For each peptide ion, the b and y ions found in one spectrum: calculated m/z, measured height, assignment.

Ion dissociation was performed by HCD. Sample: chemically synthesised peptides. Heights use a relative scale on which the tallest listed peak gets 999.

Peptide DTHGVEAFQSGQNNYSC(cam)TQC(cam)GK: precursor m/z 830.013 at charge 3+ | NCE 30
147.113[70] (y1)
204.134[210] (y2)
217.082[70] (b2)
354.141[120] (b3)
355.659[30] (b7++)
364.165[500] (y3)
411.162[160] (b4)
429.193[110] (b8++)
492.223[200] (y4)
493.222[60] (b9++)
502.202[20] (y8++)
510.231[250] (b5)
536.738[50] (b10++)
593.271[300] (y5)
629.278[30] (b12++)
639.273[320] (b6)
686.300[60] (b13++)
710.310[629] (b7)
743.321[70] (b14++)
753.302[340] (y6)
816.331[30] (y14++)
824.853[70] (b15++)
840.334[999] (y7)
857.379[450] (b8)
868.369[30] (b16++)
985.437[350] (b9)
1003.397[420] (y8)
1072.469[220] (b10)
1117.440[230] (y9)
1129.491[80] (b11)
1231.483[220] (y10)
1257.549[70] (b12)
1371.592[20] (b13)
1416.563[30] (y12)
1485.635[20] (b14)
1503.595[50] (y13)

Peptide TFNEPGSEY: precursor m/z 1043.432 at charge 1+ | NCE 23
363.166[10] (b3)
492.209[50] (b4)
552.230[999] (y5)
589.262[10] (b5)
646.283[20] (b6)
681.273[60] (y6)
733.315[70] (b7)
795.316[50] (y7)
862.358[190] (b8)

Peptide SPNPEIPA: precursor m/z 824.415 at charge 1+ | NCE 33
185.092[130] (b2)
187.108[180] (y2)
299.135[170] (b3)
300.192[60] (y3)
396.188[40] (b4)
525.230[999] (b5)
526.287[80] (y5)
638.314[440] (b6)

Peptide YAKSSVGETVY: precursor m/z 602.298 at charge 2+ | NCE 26
182.081[619] (y1)
235.108[120] (b2)
281.150[420] (y2)
363.203[40] (b3)
382.197[70] (y3)
411.703[90] (b8++)
450.235[30] (b4)
462.227[450] (b9++)
511.240[20] (y4)
511.761[120] (b10++)
537.267[40] (b5)
568.261[30] (y5)
636.335[220] (b6)
693.357[50] (b7)
822.399[350] (b8)
841.394[30] (y8)
923.447[999] (b9)
969.489[170] (y9)
1022.515[390] (b10)
1040.526[50] (y10)